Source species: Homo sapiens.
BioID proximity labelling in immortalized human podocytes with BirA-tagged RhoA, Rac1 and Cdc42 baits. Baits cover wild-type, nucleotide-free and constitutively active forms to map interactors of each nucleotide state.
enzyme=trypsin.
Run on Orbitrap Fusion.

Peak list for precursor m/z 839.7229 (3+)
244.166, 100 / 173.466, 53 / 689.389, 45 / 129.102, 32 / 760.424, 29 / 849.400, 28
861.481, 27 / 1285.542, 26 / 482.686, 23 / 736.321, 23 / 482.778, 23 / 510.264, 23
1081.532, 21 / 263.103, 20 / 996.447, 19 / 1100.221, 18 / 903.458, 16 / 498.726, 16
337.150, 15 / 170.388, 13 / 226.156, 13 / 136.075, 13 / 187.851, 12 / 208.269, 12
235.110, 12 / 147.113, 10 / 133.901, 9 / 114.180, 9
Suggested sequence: [Formyl]-SFSKEELM[Oxidation]SSDLEETAGSTSIPK
Conf.: speculative
Also possible: SFS[Formyl]KEELM[Oxidation]SSDLEETAGSTSIPK (speculative); S[Formyl]FSKEELM[Oxidation]SSDLEETAGSTSIPK (speculative)
Neutral mass: 2516.147 Da
Peak labels under the best match:
y1: 147.113
y2: 244.166
y7: 689.389
y8: 760.424
y9: 861.481
b2: 263.103
b6: 736.321
b7: 849.400
b8: 996.447
b8^2: 498.726
b11: 1285.542
y1-H2O: 129.102
y2-H2O: 226.156
a2: 235.110